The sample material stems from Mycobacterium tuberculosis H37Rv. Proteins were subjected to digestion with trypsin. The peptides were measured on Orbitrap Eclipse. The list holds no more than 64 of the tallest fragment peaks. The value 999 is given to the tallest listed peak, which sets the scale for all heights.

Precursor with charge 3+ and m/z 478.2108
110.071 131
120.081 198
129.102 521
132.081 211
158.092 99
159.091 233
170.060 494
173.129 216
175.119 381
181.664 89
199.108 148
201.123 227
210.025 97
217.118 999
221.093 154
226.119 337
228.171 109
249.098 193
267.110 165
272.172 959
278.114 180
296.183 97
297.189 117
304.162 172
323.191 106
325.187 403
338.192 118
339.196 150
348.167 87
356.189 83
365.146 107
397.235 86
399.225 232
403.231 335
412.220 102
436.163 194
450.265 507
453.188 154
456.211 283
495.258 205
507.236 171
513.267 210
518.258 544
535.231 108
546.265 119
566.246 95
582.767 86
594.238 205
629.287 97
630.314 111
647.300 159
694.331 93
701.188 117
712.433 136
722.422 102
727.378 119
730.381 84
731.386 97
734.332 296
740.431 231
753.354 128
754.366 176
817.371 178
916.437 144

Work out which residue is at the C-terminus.
R, that is, arginine.

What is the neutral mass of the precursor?
It comes to 1431.611 Da, via (m/z − 1.00728) × 3.

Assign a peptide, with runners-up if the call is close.
1) WEHVM[Oxidation]SEDVER (99%)

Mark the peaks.
175.12 y1, 304.16 y2, 403.23 y3, 518.26 y4, 647.30 y5, 734.33 y6, 453.19 b3, 158.09 y1-NH3, 629.29 y5-H2O, 817.37 y7-CH4SO, 916.44 y8-CH4SO, 110.07 imm H, 159.09 imm W